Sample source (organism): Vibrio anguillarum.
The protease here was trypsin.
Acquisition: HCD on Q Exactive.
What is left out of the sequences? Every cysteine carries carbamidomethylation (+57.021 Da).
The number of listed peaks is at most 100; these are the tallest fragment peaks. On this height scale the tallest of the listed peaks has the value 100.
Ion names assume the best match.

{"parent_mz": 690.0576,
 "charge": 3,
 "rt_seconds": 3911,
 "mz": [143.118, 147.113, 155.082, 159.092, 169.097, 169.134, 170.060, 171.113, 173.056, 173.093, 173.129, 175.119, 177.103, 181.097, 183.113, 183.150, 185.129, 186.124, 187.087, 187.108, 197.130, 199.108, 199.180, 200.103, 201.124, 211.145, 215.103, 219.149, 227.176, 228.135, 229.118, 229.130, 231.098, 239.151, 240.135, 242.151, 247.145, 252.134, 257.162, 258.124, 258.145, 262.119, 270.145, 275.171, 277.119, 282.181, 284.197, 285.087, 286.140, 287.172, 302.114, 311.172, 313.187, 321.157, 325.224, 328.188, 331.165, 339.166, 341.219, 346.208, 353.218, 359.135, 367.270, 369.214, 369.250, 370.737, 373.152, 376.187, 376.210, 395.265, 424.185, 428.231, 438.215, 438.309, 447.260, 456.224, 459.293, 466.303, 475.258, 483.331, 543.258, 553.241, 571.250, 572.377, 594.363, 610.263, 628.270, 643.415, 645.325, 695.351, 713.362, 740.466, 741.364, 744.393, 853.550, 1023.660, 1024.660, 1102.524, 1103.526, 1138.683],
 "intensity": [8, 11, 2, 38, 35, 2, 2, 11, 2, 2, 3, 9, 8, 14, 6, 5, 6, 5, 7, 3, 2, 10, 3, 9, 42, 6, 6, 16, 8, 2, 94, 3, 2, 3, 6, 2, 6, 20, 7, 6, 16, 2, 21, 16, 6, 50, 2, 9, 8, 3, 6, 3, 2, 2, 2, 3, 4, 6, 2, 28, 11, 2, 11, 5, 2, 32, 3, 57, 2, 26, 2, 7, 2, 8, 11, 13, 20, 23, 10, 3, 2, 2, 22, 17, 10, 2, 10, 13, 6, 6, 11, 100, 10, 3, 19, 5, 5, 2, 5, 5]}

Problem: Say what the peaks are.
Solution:
mz,ion
147.113,y1
275.171,y2
346.208,y3
459.293,y4
572.377,y5
643.415,y6
740.466,y7
370.737,y7++
853.550,y8
1023.660,y10
1138.683,y11
229.118,b2
376.187,b3
475.258,b4
744.393,b7
1102.524,b10
257.162,y2-H2O
258.145,y2-NH3
201.124,a2
447.260,a4
143.118,GI-CO internal
155.082,TA-H2O internal
169.097,PA internal
169.134,VP-CO internal
171.113,GI internal
173.056,DG internal
173.093,TA internal
181.097,PT-H2O internal
183.150,IP-CO internal
185.129,AL internal
197.130,VP internal
199.108,PT internal
199.180,II-CO internal
200.103,AQ internal
211.145,IP internal
219.149,FV-CO internal
227.176,II internal
247.145,FV internal
252.134,PTA-H2O internal
258.124,AW internal
270.145,PTA internal
277.119,EF internal
282.181,IPA internal
284.197,GII internal
286.140,DGI internal
302.114,WD internal
313.187,LAQ internal
359.135,WDG internal
369.214,VPTA internal
369.250,ALLA internal
373.152,AWD internal
395.265,IIPA internal
456.224,PTAW internal
466.303,PALLA internal
571.250,PTAWD internal
594.363,PALLAQ internal
628.270,PTAWDG internal
159.092,immonium W
1024.660,y10 M+1

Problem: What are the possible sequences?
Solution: VEFVPTAWDGIIPALLAQK
Conf.: secure